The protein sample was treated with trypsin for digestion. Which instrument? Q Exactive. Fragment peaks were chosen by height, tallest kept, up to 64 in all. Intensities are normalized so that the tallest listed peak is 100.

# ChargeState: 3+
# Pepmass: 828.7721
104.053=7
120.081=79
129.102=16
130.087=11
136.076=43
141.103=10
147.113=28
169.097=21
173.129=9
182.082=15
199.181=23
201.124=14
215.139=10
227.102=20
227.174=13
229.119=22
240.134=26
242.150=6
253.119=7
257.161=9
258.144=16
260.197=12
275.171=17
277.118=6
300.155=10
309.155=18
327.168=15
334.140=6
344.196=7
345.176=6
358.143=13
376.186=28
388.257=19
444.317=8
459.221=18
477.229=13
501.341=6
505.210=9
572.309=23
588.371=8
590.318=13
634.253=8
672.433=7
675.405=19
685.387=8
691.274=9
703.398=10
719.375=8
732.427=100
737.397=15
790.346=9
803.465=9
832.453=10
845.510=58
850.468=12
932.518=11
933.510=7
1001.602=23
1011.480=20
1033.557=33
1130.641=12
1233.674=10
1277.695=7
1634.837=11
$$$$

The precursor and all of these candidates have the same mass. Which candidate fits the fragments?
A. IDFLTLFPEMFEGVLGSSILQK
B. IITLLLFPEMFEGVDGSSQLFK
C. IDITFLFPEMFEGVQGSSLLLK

Answer: A
Matching b and y ions: 17 for A, 2 for B and 11 for C.

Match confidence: secure
Annotation: immonium M (104.05), immonium F (120.08), y1-H2O (129.10), y1-NH3 (130.09), y1 (147.11), int. IL-CO (199.18), a2 (201.12), int. LT (215.14), int. PE (227.10), int. IL (227.17), b2 (229.12), int. LQ (242.15), y2-H2O (257.16), y2-NH3 (258.14), y2 (275.17), int. FE (277.12), int. FEG (334.14), int. LGSS (345.18), int. PEM (358.14), b3 (376.19), y3 (388.26), y4 (501.34), int. FPEM (505.21), b5-H2O (572.31), y5 (588.37), b5 (590.32), int. PEMFE (634.25), y6 (675.41), b6-H2O (685.39), int. PEMFEG (691.27), b6 (703.40), y7 (732.43), b7-H2O (832.45), y8 (845.51), b7 (850.47), y10 (1001.60), y11 (1130.64), y12 (1277.70), y15 (1634.84)